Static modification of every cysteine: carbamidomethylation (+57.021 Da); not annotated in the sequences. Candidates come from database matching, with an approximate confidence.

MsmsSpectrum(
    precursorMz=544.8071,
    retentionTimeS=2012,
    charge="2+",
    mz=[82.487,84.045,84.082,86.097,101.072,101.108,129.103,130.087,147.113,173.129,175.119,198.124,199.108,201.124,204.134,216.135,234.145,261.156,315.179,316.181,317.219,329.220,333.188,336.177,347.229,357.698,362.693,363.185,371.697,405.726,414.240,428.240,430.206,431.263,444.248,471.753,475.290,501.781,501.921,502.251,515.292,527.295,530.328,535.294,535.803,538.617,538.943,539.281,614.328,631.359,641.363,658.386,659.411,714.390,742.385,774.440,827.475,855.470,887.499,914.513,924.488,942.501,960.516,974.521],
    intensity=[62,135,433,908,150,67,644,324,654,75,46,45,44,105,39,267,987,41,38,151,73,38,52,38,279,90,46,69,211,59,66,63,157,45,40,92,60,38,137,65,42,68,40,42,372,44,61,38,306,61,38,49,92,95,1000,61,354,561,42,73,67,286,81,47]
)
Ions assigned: {"y(1)": 147.11, "y(2)": 234.15, "y(3)": 347.23, "y(4)": 475.29, "y(6)": 659.41, "y(7)": 774.44, "b(3)": 315.18, "b(4)": 430.21, "b(6)": 614.33, "b(7)": 742.39, "b(7)(2+)": 371.70, "b(8)": 855.47, "b(8)(2+)": 428.24, "b(9)": 942.50, "b(9)(2+)": 471.75, "y(1)-18": 129.10, "y(1)-17": 130.09, "y(2)-18": 216.14, "y(3)-18": 329.22, "b(7)-18(2+)": 362.69, "b(7)-17(2+)": 363.19, "b(9)-18": 924.49, "a(7)": 714.39, "a(8)": 827.48, "a(9)": 914.51, "precursor-18(2+)": 535.80, "internal LS-28": 173.13, "internal LS": 201.12, "imm Q-17": 84.05, "imm K-17": 84.08, "imm L/I": 86.10, "imm Q": 101.07, "imm K": 101.11}
Likeliest peptide: ASRDIAQLSK (0.99)
Mods: none | Molecular formula: C45H81N15O16 | Calculated monoisotopic mass: 1087.5986 Da | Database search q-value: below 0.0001 | Protein match: Regulator of microtubule dynamics protein 1 (Rmdn1, Q9DCV4) | Protein positions: 119-128 | Species: Mus musculus | Precursor neutral mass: 1087.600 Da | Order taken from the database: A1-R3, I5-A6

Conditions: Taxon: Mus musculus. Conditions of this sample: material: primary hepatocytes; genotype: liver-specific Cluh knockout. The sample was digested using trypsin. For these measurements the instrument was Q Exactive and fragmentation was done by HCD.